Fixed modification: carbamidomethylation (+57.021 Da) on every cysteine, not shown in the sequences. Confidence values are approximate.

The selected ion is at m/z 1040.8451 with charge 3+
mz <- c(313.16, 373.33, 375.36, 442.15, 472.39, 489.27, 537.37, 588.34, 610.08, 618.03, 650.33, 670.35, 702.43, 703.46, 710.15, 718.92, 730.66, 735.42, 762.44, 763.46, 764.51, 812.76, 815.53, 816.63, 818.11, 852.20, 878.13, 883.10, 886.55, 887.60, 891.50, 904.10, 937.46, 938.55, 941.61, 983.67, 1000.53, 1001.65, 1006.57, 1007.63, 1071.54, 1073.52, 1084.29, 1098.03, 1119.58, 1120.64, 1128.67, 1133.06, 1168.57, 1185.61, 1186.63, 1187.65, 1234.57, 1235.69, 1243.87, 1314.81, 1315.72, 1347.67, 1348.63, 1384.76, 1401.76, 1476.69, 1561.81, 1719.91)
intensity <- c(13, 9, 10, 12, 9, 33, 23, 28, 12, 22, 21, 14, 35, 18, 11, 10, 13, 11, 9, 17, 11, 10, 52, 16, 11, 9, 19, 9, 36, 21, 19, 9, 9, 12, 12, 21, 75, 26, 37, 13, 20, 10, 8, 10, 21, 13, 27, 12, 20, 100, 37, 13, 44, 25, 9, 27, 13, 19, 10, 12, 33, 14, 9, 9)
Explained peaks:
m/z 375.36: y_3
m/z 489.27: y_4
m/z 588.34: y_5
m/z 702.43: y_6
m/z 815.53: y_7
m/z 886.55: y_8
m/z 1000.53: y_9
m/z 1071.54: y_10
m/z 1128.67: y_11
m/z 1185.61: y_12
m/z 1314.81: y_13
m/z 1401.76: y_14
m/z 537.37: b_5
m/z 650.33: b_6
m/z 763.46: b_7
m/z 891.50: b_8
m/z 1006.57: b_9
m/z 1119.58: b_10
m/z 1234.57: b_11
m/z 618.03: b_11 2+
m/z 1347.67: b_12
m/z 1476.69: b_13
m/z 1719.91: b_15
m/z 904.10: b_16 2+
m/z 735.42: a_7
m/z 703.46: y_6 M+1
m/z 764.51: b_7 M+1
m/z 816.63: y_7 M+1
m/z 1007.63: b_9 M+1
m/z 1120.64: b_10 M+1
m/z 1186.63: y_12 M+1
m/z 1235.69: b_11 M+1
m/z 1315.72: y_13 M+1
m/z 1348.63: b_12 M+1
Leading candidate: LNDGHILQDIDIEDQSEGGANALNVNSLR (prob. 99%)
Modifications: none | Calculated monoisotopic mass: 3119.5119 Da | Error: +0.5 ppm | Intensity explained: 71% | Backbone bonds with an ion: 21 of 28 | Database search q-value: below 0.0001

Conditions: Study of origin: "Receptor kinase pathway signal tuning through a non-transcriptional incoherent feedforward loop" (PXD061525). The biological material was derived from Arabidopsis thaliana. Experimental condition: treatment: CLE45 peptide; material: roots; dose: 20 nM; time: 3 h treatment; extract: anti-GFP immunoprecipitate, gel lane 15-250 kDa. The protein sample was treated with trypsin for digestion. What were the spectra measured on? Orbitrap Fusion. Fragments were measured at unit resolution, so match them within 0.5 m/z.